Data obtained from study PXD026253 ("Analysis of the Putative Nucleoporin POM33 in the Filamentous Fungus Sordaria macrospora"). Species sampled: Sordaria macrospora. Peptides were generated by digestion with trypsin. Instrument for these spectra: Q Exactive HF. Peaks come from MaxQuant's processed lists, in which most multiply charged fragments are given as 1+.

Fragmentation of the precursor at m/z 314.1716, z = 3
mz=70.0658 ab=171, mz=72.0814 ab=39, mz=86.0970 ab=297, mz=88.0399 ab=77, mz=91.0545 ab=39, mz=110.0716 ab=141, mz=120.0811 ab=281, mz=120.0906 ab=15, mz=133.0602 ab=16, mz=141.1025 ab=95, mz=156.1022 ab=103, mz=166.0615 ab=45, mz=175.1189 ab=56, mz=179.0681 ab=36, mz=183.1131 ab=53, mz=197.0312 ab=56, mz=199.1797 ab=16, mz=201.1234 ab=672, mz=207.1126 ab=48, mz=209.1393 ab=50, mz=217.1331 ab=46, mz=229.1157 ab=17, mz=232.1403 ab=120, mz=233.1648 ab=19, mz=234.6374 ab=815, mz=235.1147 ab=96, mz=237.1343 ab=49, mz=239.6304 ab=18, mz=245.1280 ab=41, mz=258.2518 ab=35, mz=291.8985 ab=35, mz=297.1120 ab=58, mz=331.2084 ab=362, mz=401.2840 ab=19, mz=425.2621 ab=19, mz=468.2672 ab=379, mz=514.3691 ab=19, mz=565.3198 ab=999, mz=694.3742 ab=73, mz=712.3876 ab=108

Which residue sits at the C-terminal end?
It is arginine (R).

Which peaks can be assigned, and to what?
175.1189 is y1 +R, 232.1403 is y2 +G, 331.2084 is y3 +V, 468.2672 is y4 +H, 234.6374 is y4^2, 565.3198 is y5 +P, 712.3876 is y6 +F, 229.1157 is b2 +DI, 88.0399 is a1, 201.1234 is a2, 209.1393 is int. HV-28, 217.1331 is int. FP-28, 237.1343 is int. HV, 245.1280 is int. FP, 70.0658 is P immonium, 72.0814 is V immonium, 86.0970 is L/I immonium, 110.0716 is H immonium, 120.0811 is F immonium

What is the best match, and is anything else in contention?
DIFPHVGR
How sure: almost certain